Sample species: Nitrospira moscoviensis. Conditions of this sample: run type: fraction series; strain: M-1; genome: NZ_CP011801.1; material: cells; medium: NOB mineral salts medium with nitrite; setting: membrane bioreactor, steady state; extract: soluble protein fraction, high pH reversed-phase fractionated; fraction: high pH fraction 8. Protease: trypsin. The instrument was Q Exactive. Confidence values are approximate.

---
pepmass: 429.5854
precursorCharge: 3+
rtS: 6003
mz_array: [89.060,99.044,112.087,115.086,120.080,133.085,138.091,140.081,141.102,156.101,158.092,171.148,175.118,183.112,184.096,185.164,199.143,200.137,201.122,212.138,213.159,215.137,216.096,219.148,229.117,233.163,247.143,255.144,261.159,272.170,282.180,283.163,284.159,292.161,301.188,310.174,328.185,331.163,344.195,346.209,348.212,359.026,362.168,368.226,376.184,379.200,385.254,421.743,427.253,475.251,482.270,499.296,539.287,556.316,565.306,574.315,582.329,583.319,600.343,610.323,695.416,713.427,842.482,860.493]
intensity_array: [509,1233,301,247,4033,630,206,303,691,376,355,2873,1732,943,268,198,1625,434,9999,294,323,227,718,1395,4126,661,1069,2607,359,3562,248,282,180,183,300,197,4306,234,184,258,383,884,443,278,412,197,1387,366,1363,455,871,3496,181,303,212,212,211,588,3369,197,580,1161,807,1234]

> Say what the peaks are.
y1 +R 175.118
y2 +P 272.170
y3 +L 385.254
y4 +N 499.296
y5 +T 600.343
y6 +L 713.427
y7 +F 860.493
b2 +DL 229.117
b3 +V 328.185
b4 +V 427.253
b5 +F 574.315
y1-NH3 158.092
y2-NH3 255.144
y3-NH3 368.226
y4-NH3 482.270
y5-H2O 582.329
y5-NH3 583.319
y5-NH3++ 292.161
y6-H2O 695.416
y6-H2O++ 348.212
y7-H2O 842.482
y7-H2O++ 421.743
b3-H2O 310.174
b5-H2O 556.316
a2 201.122
internal VV-CO 171.148
internal LV-CO 185.164
internal VV 199.143
internal LV 213.159
internal LT 215.137
internal TN 216.096
internal VF-CO 219.148
internal FL-CO 233.163
internal VF 247.143
internal FL 261.159
internal VVF 346.209
immonium R-NH3 112.087
immonium F 120.080

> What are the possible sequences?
{"DLVVFLTNLPR": 0.99}

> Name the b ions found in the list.
b2, b3, b4 and b5.